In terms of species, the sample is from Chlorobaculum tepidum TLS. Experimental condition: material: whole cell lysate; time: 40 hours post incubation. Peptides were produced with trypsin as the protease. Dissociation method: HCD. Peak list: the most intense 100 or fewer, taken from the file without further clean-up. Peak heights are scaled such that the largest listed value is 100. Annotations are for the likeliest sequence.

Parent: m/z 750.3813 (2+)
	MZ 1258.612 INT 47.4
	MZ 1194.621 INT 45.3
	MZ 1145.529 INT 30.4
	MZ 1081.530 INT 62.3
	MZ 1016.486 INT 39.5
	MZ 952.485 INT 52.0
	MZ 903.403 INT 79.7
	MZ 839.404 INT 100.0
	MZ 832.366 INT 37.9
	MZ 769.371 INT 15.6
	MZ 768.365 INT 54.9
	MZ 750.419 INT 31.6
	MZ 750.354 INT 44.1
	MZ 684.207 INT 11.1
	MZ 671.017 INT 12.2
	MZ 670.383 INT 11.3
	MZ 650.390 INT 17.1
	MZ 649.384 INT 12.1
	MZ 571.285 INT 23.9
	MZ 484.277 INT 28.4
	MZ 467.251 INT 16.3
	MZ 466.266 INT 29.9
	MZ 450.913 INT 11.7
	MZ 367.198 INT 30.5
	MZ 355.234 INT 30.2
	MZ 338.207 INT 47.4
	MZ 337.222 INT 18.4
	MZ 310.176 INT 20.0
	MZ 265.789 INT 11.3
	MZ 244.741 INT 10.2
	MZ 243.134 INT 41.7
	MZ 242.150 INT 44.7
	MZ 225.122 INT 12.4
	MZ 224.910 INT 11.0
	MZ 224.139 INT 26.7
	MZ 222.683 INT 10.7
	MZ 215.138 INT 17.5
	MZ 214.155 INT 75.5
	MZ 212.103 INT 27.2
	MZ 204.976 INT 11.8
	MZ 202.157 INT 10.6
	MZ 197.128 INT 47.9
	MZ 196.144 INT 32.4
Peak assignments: y(2) +YK 310.176, y(3) +G 367.198, y(5) +GF 571.285, y(8) +GGM(ox) 832.366, y(9) +A 903.403, y(10) +I 1016.486, y(11) +E 1145.529, y(12) +L 1258.612, b(2) +QL 242.150, b(3) +L 355.234, b(4) +E 484.277, y(8)-CH4SO 768.365, y(9)-CH4SO 839.404, y(10)-CH4SO 952.485, y(11)-CH4SO 1081.530, y(12)-CH4SO 1194.621, b(2)-H2O 224.139, b(2)-NH3 225.122, b(3)-H2O 337.222, b(3)-NH3 338.207, b(4)-H2O 466.266, b(4)-NH3 467.251, b(6)-H2O 650.390, a(2) 214.155, int(LE-CO) 215.138, int(LE) 243.134, y(8)-CH4SO isotope 769.371
Peptide matches:
#1 QLLEIAGGM(ox)GFGYK (firm)
Chemical formula: C68H106N16O20S
Calculated monoisotopic mass: 1498.7490 Da
Measured neutral mass: 1498.748 Da
Order not fixed by the main ion series: Q1-L2, G7-M9, G10-F11, Y13-K14